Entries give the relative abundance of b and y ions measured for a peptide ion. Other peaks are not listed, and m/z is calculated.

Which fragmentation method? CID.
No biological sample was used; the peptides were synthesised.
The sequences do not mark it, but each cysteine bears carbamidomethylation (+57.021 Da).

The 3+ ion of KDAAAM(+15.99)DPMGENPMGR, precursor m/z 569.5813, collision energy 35
175.12	52	y1
182.09	10	y3++
229.12	28	b5++
230.62	130	y4++
232.14	105	y2
244.13	87	b2
287.64	67	y5++
302.64	74	b6++
315.17	113	b3
352.16	50	y6++
360.16	42	b7++
363.18	104	y3
380.67	204	y7++
386.20	163	b4
408.68	194	b8++
446.19	92	y8++
457.24	199	b5
460.23	999	y4
474.20	264	b9++
494.72	562	y9++
502.71	201	b10++
552.23	947	y10++
567.23	9	b11++
574.28	74	y5
604.28	170	b6
624.26	829	b12++
625.75	313	y11++
661.27	134	y12++
696.79	211	y13++
703.32	324	y6
719.30	543	b7
732.31	437	y14++
738.30	240	b14++
760.34	845	y7
766.81	199	b15++
789.82	134	y15++
816.36	105	b8
891.38	73	y8
947.40	263	b9
988.43	41	y9
1004.42	33	b10
1103.46	19	y10
1133.46	30	b11
1247.50	44	b12

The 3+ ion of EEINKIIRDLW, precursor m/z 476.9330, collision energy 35
205.10	594	y1
259.09	31	b2
295.16	1	y4++
307.66	5	b5++
318.18	67	y2
351.70	142	y5++
364.20	36	b6++
372.18	19	b3
408.24	63	y6++
420.74	42	b7++
433.21	102	y3
472.29	19	y7++
486.22	13	b4
529.31	971	y8++
556.31	27	b9++
585.85	498	y9++
589.31	492	y4
612.85	235	b10++
614.31	45	b5
650.37	24	y10++
702.39	999	y5
727.40	6	b6
815.48	32	y6
840.48	9	b7
996.58	1	b8
1170.70	1	y9

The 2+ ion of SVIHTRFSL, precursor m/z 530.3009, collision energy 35
187.11	95	b2
219.13	23	b4++
219.13	23	y2
300.19	33	b3
312.18	1	y5++
347.70	57	b6++
366.20	23	y3
380.71	599	y6++
421.24	66	b7++
437.25	999	b4
464.75	309	b8++
486.78	33	y8++
522.30	401	y4
538.30	27	b5
623.35	470	y5
694.40	76	b6
760.41	505	y6
841.47	44	b7
873.49	181	y7
928.50	9	b8
972.56	1	y8